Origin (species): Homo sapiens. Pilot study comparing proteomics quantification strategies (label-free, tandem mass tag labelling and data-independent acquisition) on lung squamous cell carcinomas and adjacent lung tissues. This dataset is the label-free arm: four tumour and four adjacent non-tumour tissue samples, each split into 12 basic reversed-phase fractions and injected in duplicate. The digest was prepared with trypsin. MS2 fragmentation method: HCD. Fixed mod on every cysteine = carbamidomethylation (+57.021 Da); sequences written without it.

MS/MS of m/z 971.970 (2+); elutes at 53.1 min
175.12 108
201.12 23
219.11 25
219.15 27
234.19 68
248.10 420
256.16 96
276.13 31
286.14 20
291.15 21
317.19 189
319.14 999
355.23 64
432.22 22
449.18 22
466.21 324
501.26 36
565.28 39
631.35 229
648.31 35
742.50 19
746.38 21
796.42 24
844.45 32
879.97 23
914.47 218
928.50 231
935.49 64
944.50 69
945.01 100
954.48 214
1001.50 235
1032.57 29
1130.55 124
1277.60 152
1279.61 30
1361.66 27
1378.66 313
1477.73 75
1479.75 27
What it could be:
1) (+43.01)-GFAFVTFESPADAKDAAR [99%]
Modified residues: carbamylation on the N-terminus | Theoretical neutral mass: 1941.9221 Da | Bond coverage: 13 of 17 | Precursor neutral mass: 1941.925 Da
Fragment ions:
175.12 108 y1+
201.12 23 int. VT
219.11 25 int. FA
219.15 27 unassigned
234.19 68 unassigned
248.10 420 b2+
256.16 96 unassigned
276.13 31 unassigned
286.14 20 unassigned
291.15 21 a3+
317.19 189 y3+
319.14 999 b3+
355.23 64 unassigned
432.22 22 y4+
449.18 22 unassigned
466.21 324 b4+
501.26 36 y10++
565.28 39 b5+
631.35 229 y6+
648.31 35 b6-H2O+
742.50 19 unassigned
746.38 21 y7+
796.42 24 unassigned
844.45 32 unassigned
879.97 23 unassigned
914.47 218 y9+
928.50 231 unassigned
935.49 64 unassigned
944.50 69 unassigned
945.01 100 unassigned
954.48 214 unassigned
1001.50 235 y10+
1032.57 29 unassigned
1130.55 124 y11+
1277.60 152 y12+
1279.61 30 unassigned
1361.66 27 unassigned
1378.66 313 y13+
1477.73 75 y14+
1479.75 27 unassigned